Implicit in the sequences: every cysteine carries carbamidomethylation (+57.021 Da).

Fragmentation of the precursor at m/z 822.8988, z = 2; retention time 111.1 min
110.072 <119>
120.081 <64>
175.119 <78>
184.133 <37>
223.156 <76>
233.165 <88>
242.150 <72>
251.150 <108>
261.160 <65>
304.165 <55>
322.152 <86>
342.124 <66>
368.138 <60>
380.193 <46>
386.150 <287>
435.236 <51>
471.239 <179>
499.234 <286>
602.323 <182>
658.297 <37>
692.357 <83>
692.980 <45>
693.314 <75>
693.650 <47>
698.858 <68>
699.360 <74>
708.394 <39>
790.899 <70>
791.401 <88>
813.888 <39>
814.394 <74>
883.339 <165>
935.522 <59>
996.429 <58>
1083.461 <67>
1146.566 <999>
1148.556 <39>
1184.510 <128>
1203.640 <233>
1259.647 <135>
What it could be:
#1 M[Oxidation]THLPELDTLSSER (0.90)
Mods: oxidation on M1; Elemental formula: C68H113N19O26S; Precursor error: +0.3 ppm; Protein match: Protein transport protein Sec24B (SEC24B, O95487); Location: 1196-1209; Precursor neutral mass: 1643.783 Da; Residues the ladder does not order: M1-T2, P5-D8, T9-S12
Matched peaks:
y_10+	1146.566
b_3+	386.150
b_4+	499.234
a_4+	471.239
y_11+	1259.647
imm. H	110.072
int HL	251.150
p-CH4SO++ isotope	791.401
b_3-CH4SO+	322.152
y_6+	692.357
y_1+	175.119
int HL-CO	223.156
p-NH3++	814.394
y_12++ isotope	699.360
p-CH4SO++	790.899
y_12++	698.858
b_3-H2O+	368.138
y_2+	304.165
b_4-CH4SO+	435.236
p-H2O++	813.888

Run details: The sample was prepared from Homo sapiens. Conditions of this sample: method: Q Exactive, LC-MS/MS. Proteins were digested with trypsin. Fragmentation was carried out by HCD.